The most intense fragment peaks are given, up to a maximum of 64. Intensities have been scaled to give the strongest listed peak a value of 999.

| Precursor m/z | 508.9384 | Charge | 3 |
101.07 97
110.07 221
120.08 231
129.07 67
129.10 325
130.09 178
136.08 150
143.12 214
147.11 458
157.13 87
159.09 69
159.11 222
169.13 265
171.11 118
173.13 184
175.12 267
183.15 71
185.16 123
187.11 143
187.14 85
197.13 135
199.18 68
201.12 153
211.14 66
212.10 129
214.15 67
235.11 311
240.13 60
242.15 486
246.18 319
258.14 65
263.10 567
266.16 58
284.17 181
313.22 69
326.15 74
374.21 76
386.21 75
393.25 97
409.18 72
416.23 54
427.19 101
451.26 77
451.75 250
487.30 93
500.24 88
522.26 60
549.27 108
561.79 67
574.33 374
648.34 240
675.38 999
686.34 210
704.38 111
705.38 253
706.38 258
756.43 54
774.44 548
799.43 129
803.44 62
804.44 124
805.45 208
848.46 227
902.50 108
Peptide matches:
1. VSPNNTIISVTDHK [90%]
Modifications: none
Chemical formula: C65H109N19O23
Precursor error: -0.7 ppm
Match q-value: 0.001
Protein: Mitochondrial ribosomal protein S11 (mRpS11, Q9VEN6)
Protein's organism: Drosophila melanogaster
Stretches of unproven order: V1-S2, P3-I7, S9-V10, T11-D12
Ions assigned:
147.11 y1
284.17 y2
500.24 y4
686.34 y6
799.43 y7
187.11 b2
129.10 y1-H2O
130.09 y1-NH3
266.16 y2-H2O
159.11 a2
110.07 immonium H

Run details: The sample was sourced from Drosophila melanogaster. Proteolysis: trypsin. Acquired on Q Exactive with HCD.